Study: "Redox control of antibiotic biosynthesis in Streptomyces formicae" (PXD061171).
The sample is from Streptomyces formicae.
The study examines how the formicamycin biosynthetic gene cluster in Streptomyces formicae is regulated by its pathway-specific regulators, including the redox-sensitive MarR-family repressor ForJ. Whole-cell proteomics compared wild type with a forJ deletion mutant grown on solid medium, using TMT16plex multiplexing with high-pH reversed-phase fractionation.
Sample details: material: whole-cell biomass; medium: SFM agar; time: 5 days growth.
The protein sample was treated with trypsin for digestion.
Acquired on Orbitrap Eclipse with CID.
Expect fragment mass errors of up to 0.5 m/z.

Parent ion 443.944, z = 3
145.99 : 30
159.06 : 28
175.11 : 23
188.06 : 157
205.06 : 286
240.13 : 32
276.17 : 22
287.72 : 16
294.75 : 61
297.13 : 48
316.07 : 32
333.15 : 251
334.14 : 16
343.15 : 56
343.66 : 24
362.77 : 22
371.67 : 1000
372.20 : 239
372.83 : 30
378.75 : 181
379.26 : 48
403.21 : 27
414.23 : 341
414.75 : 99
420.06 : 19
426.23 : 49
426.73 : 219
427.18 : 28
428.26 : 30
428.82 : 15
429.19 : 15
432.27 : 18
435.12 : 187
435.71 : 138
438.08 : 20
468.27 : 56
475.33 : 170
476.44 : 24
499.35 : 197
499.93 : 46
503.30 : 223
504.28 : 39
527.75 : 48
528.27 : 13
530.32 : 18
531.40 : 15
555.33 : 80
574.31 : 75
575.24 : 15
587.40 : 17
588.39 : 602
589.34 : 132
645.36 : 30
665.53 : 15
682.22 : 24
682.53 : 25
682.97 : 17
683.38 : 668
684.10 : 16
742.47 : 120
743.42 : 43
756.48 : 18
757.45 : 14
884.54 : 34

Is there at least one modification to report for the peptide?
Yes, record a TMTpro tag on the N-terminus.

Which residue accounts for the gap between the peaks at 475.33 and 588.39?
With a residue mass of 113.08, leucine or isoleucine (L/I) matches the gap of 113.06.

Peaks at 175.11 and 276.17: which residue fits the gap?
The interval measures 101.06 and matches threonine (T), residue mass 101.05.

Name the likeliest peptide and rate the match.
[+304.2071]-AVIPAAGLGTR, secure, 99%

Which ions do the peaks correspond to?
y1 at 175.11, y2 at 276.17, y3 at 333.15, y8 2+ at 371.67, b5 2+ at 378.75, b6 2+ at 414.23, b2 at 475.33, b2 isotope at 476.44, b8 2+ at 499.35, y5 at 503.30, y5 isotope at 504.28, y6 at 574.31, y6 isotope at 575.24, b3 at 588.39, b3 isotope at 589.34, y7 at 645.36, y8 at 742.47, y8 isotope at 743.42, b5 at 756.48, b7 at 884.54

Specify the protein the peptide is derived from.
UTP--glucose-1-phosphate uridylyltransferase (KY5_3383c, A0A291Q9L7), residues 14 to 24 (other genes whose proteins hold it: 1).

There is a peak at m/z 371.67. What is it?
You are looking at y8 2+ at m/z 371.67, which corresponds to the last 8 residues (PAAGLGTR), charge 2+.